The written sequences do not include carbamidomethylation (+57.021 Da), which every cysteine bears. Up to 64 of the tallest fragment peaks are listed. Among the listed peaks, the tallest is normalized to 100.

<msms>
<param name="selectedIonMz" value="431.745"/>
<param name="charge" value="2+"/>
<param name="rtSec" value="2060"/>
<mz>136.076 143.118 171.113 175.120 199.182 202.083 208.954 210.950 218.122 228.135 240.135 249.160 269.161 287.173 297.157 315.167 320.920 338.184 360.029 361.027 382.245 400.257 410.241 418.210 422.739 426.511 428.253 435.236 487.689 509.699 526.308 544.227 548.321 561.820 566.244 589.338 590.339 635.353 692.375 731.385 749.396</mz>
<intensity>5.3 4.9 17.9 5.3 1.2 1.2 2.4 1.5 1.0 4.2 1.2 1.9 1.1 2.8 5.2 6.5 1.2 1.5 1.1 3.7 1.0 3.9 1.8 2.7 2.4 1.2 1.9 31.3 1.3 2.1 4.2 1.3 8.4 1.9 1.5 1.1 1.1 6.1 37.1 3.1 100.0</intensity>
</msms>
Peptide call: IGGSLPYR (confident)
Theoretical neutral mass: 861.4709 Da
Intensity explained: 88%
Backbone bonds with an ion: 7 of 7
Source protein: Abl interactor 2 (ABI2, Q9NYB9)
Taxon: Homo sapiens
Residues whose order the peaks leave open: none
Matched peaks:
749.396: y7
692.375: y6
435.236: y3
171.113: b2
548.321: y4
315.167: b4
635.353: y5
136.076: Imm-Y
175.120: y1
297.157: b4-H2O
143.118: a2
228.135: b3
400.257: a5
731.385: y7-H2O
287.173: a4
418.210: y3-NH3
422.739: prec-H2O 2+
428.253: b5
410.241: b5-H2O
338.184: y2
202.083: int. GGS

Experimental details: The sample was obtained from Homo sapiens. Fragmentation | HCD.